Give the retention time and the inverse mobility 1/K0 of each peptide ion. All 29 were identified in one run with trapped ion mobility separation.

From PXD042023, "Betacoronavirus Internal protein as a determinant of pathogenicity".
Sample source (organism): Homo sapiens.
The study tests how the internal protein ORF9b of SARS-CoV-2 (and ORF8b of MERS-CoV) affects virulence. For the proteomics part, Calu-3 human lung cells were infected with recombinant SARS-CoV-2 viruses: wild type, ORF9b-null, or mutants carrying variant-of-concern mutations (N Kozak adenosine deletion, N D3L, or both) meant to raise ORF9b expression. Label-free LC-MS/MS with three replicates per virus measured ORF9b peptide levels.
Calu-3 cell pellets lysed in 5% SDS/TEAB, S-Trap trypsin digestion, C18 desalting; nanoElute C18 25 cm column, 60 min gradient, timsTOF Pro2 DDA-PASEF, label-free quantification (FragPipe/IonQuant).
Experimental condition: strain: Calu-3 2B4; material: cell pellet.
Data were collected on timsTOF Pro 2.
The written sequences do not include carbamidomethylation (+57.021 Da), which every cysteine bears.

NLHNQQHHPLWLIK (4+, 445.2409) RT 21.6 min; 1/K0 = 0.769
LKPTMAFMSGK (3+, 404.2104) RT 26.6 min; 1/K0 = 0.709
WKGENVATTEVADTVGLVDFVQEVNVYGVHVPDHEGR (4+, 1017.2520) RT 50.9 min; 1/K0 = 1.128
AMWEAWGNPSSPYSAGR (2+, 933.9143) RT 40.2 min; 1/K0 = 1.107
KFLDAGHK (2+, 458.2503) RT 0.6 min; 1/K0 = 0.799
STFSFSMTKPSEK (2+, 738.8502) RT 27.0 min; 1/K0 = 1.006
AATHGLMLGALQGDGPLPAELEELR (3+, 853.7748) RT 48.5 min; 1/K0 = 0.988
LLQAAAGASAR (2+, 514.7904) RT 16.2 min; 1/K0 = 0.868
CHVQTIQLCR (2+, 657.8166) RT 18.7 min; 1/K0 = 0.936
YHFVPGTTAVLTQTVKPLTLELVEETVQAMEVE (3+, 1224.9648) RT 57.8 min; 1/K0 = 1.219
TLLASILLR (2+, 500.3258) RT 46.7 min; 1/K0 = 0.866
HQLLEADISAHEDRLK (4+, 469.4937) RT 23.7 min; 1/K0 = 0.763
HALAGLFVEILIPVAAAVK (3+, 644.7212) RT 56.1 min; 1/K0 = 0.939
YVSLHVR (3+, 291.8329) RT 15.9 min; 1/K0 = 0.689
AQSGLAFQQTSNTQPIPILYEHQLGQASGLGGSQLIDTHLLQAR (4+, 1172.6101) RT 49.1 min; 1/K0 = 1.318
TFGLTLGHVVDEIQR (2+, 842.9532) RT 42.0 min; 1/K0 = 1.109
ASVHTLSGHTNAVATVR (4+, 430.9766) RT 15.7 min; 1/K0 = 0.794
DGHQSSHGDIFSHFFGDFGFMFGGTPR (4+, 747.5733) RT 52.6 min; 1/K0 = 0.976
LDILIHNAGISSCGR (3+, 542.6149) RT 33.3 min; 1/K0 = 0.816
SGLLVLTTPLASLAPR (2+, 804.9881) RT 51.9 min; 1/K0 = 1.099
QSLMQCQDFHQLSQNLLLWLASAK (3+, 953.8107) RT 55.2 min; 1/K0 = 1.041
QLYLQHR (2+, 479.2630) RT 11.7 min; 1/K0 = 0.809
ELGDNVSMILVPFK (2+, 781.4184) RT 50.4 min; 1/K0 = 1.023
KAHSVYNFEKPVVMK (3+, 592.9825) RT 20.7 min; 1/K0 = 0.915
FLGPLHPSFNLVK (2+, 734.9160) RT 40.9 min; 1/K0 = 1.056
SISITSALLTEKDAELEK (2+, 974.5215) RT 40.2 min; 1/K0 = 1.239
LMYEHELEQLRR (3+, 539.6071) RT 29.2 min; 1/K0 = 0.818
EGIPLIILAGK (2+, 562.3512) RT 46.8 min; 1/K0 = 0.861
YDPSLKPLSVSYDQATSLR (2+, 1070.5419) RT 38.5 min; 1/K0 = 1.189